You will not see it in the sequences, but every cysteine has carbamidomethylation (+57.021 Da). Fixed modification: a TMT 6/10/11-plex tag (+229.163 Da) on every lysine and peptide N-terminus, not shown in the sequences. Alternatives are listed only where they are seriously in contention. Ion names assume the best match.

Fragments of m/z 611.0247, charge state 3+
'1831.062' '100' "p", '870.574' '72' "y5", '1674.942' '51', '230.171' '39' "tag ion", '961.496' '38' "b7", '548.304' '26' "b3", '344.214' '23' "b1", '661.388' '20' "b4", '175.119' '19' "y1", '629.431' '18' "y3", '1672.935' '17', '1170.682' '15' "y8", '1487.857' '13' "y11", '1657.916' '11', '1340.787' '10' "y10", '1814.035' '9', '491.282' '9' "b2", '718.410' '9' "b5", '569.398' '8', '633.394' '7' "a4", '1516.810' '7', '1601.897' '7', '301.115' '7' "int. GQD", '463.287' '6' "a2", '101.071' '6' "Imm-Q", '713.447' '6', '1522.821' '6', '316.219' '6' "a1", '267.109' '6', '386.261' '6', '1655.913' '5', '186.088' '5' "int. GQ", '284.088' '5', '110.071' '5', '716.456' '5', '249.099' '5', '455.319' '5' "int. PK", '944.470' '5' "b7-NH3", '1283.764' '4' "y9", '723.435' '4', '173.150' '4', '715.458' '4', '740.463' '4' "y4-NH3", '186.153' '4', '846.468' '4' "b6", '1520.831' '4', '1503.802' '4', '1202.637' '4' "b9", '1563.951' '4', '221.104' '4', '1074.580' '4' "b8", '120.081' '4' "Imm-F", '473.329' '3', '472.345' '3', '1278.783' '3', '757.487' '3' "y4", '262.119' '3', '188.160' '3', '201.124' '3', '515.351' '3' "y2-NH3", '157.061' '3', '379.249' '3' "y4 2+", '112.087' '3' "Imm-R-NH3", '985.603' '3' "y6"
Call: NFGIGQDIQPKR
Probability: 99%
Close rivals: none close
Elemental formula: C76[13C]8H137N21[15N]2O22; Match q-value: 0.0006; Taxon: Homo sapiens; Precursor neutral mass: 1830.052 Da; Stretches of unproven order: P10-K11

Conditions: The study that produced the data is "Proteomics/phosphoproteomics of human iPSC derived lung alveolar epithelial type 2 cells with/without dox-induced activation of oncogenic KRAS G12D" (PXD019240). The specimen is from Homo sapiens. Tryptic digestion, TMT 10-plex labelling of eight samples, pooling, basic reversed-phase HPLC into 12 fractions; each fraction analysed directly for proteome and after phosphopeptide enrichment; HCD on Q Exactive HF-X; MaxQuant/Andromeda peak lists. Experimental condition: strain: iPSC line with NKX2-1 GFP and SFTPC tdTomato reporters; material: iPSC-derived alveolar epithelial type 2 cells; genotype: doxycycline-inducible KRAS G12D in AAVS1; extract: whole proteome; tmt mix: doxycycline vs vehicle. Protease used: trypsin. These spectra were measured on Q Exactive HF-X. These are deconvoluted peaks, so an ion of higher charge, the precursor included, can appear at its 1+ m/z.